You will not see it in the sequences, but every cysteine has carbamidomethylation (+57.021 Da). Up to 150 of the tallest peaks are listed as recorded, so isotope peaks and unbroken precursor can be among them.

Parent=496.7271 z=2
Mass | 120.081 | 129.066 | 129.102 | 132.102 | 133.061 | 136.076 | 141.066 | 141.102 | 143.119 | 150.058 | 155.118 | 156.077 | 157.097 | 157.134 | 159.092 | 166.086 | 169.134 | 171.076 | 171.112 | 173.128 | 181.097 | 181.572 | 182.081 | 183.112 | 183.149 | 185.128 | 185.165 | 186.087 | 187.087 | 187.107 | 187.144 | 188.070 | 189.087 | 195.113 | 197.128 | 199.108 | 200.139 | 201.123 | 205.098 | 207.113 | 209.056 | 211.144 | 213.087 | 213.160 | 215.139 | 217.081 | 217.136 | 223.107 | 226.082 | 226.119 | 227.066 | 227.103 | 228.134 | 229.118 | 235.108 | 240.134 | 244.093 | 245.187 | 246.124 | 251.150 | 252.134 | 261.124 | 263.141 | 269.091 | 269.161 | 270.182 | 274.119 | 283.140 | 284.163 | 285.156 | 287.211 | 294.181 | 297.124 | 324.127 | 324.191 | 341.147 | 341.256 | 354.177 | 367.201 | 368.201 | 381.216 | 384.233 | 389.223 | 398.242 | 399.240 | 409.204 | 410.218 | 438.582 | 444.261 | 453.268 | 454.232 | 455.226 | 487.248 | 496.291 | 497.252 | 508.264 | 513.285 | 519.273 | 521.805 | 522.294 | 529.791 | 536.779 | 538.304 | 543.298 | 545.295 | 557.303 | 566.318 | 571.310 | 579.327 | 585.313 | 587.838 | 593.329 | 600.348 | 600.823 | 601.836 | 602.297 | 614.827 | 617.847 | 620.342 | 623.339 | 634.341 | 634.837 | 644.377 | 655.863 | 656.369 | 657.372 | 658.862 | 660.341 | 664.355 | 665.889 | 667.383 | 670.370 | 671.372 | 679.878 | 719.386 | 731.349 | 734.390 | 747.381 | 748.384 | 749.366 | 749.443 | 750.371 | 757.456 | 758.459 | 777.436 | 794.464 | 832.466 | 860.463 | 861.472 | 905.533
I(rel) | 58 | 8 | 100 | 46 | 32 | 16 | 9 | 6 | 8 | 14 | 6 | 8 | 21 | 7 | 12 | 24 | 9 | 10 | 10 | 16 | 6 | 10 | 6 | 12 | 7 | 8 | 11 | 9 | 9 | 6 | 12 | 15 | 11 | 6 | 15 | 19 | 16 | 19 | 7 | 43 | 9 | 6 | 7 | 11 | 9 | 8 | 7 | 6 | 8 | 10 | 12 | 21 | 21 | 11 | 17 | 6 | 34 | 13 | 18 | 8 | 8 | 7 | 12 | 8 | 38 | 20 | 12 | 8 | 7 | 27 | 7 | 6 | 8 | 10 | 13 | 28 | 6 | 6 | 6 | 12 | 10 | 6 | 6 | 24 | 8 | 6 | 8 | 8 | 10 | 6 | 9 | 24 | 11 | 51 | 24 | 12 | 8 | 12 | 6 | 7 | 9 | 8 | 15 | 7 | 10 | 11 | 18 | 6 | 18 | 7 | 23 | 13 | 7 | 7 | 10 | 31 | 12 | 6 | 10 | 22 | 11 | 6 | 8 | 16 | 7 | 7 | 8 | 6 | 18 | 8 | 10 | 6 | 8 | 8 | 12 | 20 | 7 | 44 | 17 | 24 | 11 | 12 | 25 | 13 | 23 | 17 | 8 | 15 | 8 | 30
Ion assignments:
y(1) +L 132.102
y(2) +H 269.161
y(4) +GE 455.226
y(5) +F 602.297
y(6) +F 749.366
b(2) +DQ 244.093
y(2)-H2O 251.150
y(6)-H2O 731.349
b(2)-H2O 226.082
b(2)-NH3 227.066
F immonium 120.081
y(6) isotope 750.371
Suggested sequence: DQFFGEHL [0.98]
Molecular formula: C46H61N11O14
Precursor mass error: -0.3 ppm
Matched intensity: 15%
Cleavages seen: 5 of 7
Protein: Alpha-crystallin B chain (CRYAB, P02511)
Protein's organism: Homo sapiens
Observed mass: 991.440 Da

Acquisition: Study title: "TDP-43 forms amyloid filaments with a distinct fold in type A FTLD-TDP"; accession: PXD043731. The biological source of the sample is Homo sapiens. The protein sample was treated with chymotrypsin for digestion. For these measurements the instrument was Orbitrap Eclipse and fragmentation was done by HCD.